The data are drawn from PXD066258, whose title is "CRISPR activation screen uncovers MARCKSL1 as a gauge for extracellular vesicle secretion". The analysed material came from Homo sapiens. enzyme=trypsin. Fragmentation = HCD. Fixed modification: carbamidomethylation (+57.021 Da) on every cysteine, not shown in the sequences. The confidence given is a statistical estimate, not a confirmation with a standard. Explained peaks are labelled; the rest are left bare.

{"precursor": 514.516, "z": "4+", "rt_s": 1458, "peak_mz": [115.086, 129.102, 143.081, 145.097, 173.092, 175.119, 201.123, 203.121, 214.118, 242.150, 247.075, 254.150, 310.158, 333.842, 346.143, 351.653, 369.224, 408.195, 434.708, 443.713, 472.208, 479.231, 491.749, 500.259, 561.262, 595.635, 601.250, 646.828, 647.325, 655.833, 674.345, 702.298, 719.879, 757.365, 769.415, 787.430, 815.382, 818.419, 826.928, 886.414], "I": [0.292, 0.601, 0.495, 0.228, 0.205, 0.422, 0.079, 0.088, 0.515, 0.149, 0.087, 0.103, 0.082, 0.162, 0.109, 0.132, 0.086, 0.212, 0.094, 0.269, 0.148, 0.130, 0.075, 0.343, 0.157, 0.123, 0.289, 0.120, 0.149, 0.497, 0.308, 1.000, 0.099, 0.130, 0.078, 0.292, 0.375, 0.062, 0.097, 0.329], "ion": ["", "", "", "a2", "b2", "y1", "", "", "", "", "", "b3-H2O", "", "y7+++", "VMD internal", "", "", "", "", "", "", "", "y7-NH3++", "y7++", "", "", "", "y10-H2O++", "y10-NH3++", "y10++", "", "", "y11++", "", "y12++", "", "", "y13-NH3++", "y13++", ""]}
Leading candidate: ATVMDVKPVDYREYGRR
Est. probability: 0.90
Next best: none in contention
Formula: C89H143N27O27S
Monoisotopic mass: 2054.0367 Da
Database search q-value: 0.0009
Protein: Replication protein A 70 kDa DNA-binding subunit (RPA1, P27694)
Residues: 589-605
Organism: Homo sapiens
Order taken from the database: A1-T2, V3-M4, P8-D10, Y11-R16